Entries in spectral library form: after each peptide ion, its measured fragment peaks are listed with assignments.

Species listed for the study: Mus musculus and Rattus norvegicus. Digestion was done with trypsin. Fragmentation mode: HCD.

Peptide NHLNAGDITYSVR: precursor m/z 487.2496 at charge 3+
100.11 / 14.9, 101.07 / 4.0, 110.07 / 7.8 imm H, 120.08 / 5.5,
129.10 / 4.9, 136.08 / 22.9 imm Y, 142.12 / 8.7, 147.11 / 3.4,
158.09 / 7.8 y1-NH3, 159.11 / 7.4 internal SV-CO, 175.12 / 33.1 y1, 187.11 / 5.1 internal SV,
187.15 / 13.9 internal IT-CO, 197.13 / 8.2 internal IT-H2O, 201.12 / 8.3, 210.03 / 4.7,
215.14 / 26.1 internal IT, 235.08 / 18.7 b2-NH3, 237.12 / 19.3 internal TY-CO, 243.14 / 4.6,
244.09 / 3.5 internal AGD, 252.11 / 46.1 b2, 257.16 / 7.1 y2-NH3, 262.65 / 3.4 y4^2,
265.12 / 3.7 internal TY, 274.19 / 6.1 y2, 275.64 / 4.1 b5^2, 304.16 / 4.8 y5-H2O^2,
307.14 / 11.2, 320.13 / 4.7, 330.16 / 4.0, 334.14 / 3.7,
344.20 / 6.9 y3-NH3, 347.18 / 4.7 b3-H2O, 348.17 / 5.2 b3-NH3, 361.22 / 44.1 y3,
365.19 / 30.5 b3, 400.26 / 3.4, 403.23 / 7.0, 479.24 / 22.7 b4,
496.21 / 4.3, 507.26 / 3.6 y4-NH3, 524.28 / 74.3 y4, 532.28 / 8.2,
533.25 / 3.9 b5-NH3, 550.28 / 13.2 b5, 581.31 / 6.3, 590.28 / 4.4 b6-NH3,
607.31 / 10.8, 608.30 / 6.6, 619.31 / 26.8, 625.33 / 100.0 y5,
642.28 / 3.5, 643.28 / 9.1, 644.27 / 6.8, 705.30 / 13.7 b7-NH3,
722.32 / 60.6 b7, 732.39 / 22.6, 738.42 / 8.4 y6, 758.30 / 7.2,
759.30 / 8.0, 835.41 / 8.1 b8, 853.44 / 5.1 y7, 859.35 / 10.9
Confidence: secure, 99%

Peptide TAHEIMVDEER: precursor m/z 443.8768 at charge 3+
100.11 / 55.9, 101.07 / 9.1, 104.05 / 15.8 imm M, 110.07 / 25.5 imm H,
112.09 / 8.5 imm R-NH3, 120.08 / 10.0, 129.10 / 57.4, 130.09 / 17.4,
136.08 / 36.3, 143.12 / 8.1, 145.06 / 26.5, 147.11 / 34.0,
158.09 / 10.8 y1-NH3, 165.06 / 16.3, 169.13 / 9.5, 173.13 / 23.8,
175.12 / 52.7 y1, 182.08 / 61.6, 183.11 / 7.7, 183.15 / 8.9,
199.18 / 11.1, 201.12 / 20.9, 218.15 / 16.6, 223.11 / 11.5,
232.09 / 8.7, 233.13 / 8.7, 251.10 / 7.6, 253.17 / 13.9,
253.66 / 21.0, 269.11 / 67.1, 270.19 / 14.7, 296.21 / 25.1,
304.16 / 24.4 y2, 310.15 / 13.8 b3, 310.21 / 10.6, 327.72 / 9.7,
328.22 / 27.5, 344.72 / 16.6, 353.72 / 14.8, 357.25 / 26.8,
362.73 / 26.5, 407.25 / 56.1, 426.22 / 14.5, 433.21 / 22.0 y3,
435.25 / 32.7, 439.20 / 33.7 b4, 478.33 / 24.5, 506.32 / 100.0,
546.29 / 18.0, 548.23 / 47.4 y4, 552.28 / 35.5 b5, 591.41 / 32.9,
619.41 / 57.8, 626.34 / 16.3, 646.36 / 9.7, 647.30 / 28.0 y5,
654.42 / 9.1, 655.43 / 25.2, 659.37 / 7.7, 683.32 / 14.8 b6,
688.42 / 21.6, 706.44 / 8.3, 730.41 / 10.2, 759.44 / 64.6
Confidence: secure, 99%

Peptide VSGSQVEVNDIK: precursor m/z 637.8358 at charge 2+
101.07 / 25.3 imm Q, 105.07 / 6.2, 114.09 / 9.1, 127.05 / 7.1 internal SG-H2O,
129.10 / 20.6 y1-H2O, 130.09 / 12.1 y1-NH3, 141.10 / 10.0, 145.06 / 24.0 internal SG,
145.87 / 6.0, 147.11 / 35.2 y1, 159.11 / 52.8 a2, 169.10 / 6.9 b2-H2O,
175.12 / 7.1, 187.11 / 50.0 b2, 204.10 / 7.7, 212.46 / 11.3,
214.08 / 10.3 internal SGS-H2O, 216.10 / 24.2 internal SQ, 226.12 / 23.1 b3-H2O, 229.12 / 11.0 internal VE,
230.08 / 7.8 internal ND, 231.11 / 6.9, 231.25 / 6.4, 232.09 / 9.3 internal SGS,
248.52 / 6.0, 251.11 / 6.2, 260.20 / 62.0 y2, 271.72 / 6.7,
273.12 / 11.6 internal GSQ, 286.14 / 9.4, 302.78 / 19.5, 303.17 / 6.4 a4,
329.15 / 18.3 internal VND, 331.16 / 10.1 b4, 342.14 / 20.6, 360.15 / 14.2 internal SGSQ,
375.23 / 13.6 y3, 414.20 / 9.9, 424.18 / 14.3, 440.18 / 8.0,
441.21 / 19.8 b5-H2O, 442.19 / 9.2 b5-NH3, 458.19 / 10.5 internal EVND, 459.22 / 23.2 b5,
463.75 / 13.0 y8-H2O^2, 489.27 / 44.3 y4, 535.78 / 9.0 y10-H2O^2, 588.34 / 49.7 y5,
699.37 / 15.8 y6-H2O, 717.38 / 100.0 y6, 816.45 / 82.3 y7, 927.47 / 32.3 y8-NH3,
944.50 / 14.9 y8, 1031.53 / 19.4 y9, 1088.56 / 45.6 y10, 1157.56 / 8.6 y11-H2O,
1175.59 / 32.3 y11
Confidence: secure, 99%